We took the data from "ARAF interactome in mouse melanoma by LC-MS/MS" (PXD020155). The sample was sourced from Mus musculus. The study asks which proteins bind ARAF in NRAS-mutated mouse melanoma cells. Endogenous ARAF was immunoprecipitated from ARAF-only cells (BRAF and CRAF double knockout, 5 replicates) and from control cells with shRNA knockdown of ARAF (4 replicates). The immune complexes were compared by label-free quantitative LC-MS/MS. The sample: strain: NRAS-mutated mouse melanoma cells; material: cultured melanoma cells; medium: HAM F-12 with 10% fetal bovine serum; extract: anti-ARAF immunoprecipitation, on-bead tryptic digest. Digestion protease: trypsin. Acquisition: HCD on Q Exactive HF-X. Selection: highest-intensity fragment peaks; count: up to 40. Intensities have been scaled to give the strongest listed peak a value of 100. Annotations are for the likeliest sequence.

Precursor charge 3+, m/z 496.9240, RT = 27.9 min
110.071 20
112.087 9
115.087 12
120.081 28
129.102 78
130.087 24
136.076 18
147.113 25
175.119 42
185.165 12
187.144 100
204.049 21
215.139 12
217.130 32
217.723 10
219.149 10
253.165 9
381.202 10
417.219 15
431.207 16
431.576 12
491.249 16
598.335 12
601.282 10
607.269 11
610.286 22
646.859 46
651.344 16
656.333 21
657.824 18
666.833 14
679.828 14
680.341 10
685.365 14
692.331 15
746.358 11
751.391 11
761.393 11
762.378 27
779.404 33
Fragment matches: 112.087 = immonium R-NH3; 175.119 = y1; 253.165 = b2-NH3; 417.219 = y6²⁺; 491.249 = precursor-NH3³⁺; 601.282 = y9-H2O²⁺; 610.286 = y9²⁺; 656.333 = b5; 657.824 = b10²⁺; 679.828 = y10-NH3²⁺; 685.365 = y5-NH3
Potential peptides:
* LREQEMERLER: highly likely
Modifications: none; Calculated mass: 1487.7515 Da; Explained intensity: 22%; Bonds covered: 3 of 10; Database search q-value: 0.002; Stretches of unproven order: L1-R2, E3-E5, M6-E10